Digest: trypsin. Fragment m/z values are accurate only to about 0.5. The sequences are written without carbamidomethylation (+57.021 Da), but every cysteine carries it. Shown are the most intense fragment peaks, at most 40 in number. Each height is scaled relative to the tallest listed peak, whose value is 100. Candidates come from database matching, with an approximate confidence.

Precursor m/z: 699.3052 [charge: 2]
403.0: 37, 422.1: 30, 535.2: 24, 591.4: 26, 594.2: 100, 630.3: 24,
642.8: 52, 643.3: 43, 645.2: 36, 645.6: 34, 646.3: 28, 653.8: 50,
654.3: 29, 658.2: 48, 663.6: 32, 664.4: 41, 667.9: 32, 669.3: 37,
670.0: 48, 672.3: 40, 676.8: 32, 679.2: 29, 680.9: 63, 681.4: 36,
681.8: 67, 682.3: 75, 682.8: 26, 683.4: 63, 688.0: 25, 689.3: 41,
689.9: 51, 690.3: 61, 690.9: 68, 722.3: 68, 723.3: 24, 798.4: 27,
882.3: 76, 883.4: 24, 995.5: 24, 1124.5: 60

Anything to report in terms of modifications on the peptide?
No modification to report.

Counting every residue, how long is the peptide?
It has 11 residues.

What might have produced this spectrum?
LCELCKGDCSR
Posterior probability: 99%

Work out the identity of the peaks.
{"422.1": "y3", "594.2": "y5", "642.8": "y10(2+)", "690.3": "precursor-H2O(2+)", "722.3": "y6", "723.3": "y6 isotope", "882.3": "y7", "883.4": "y7 isotope", "995.5": "y8", "1124.5": "y9"}

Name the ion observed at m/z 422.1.
The peak at m/z 422.1 belongs to y3, i.e. the last 3 residues (CSR), charge 1+.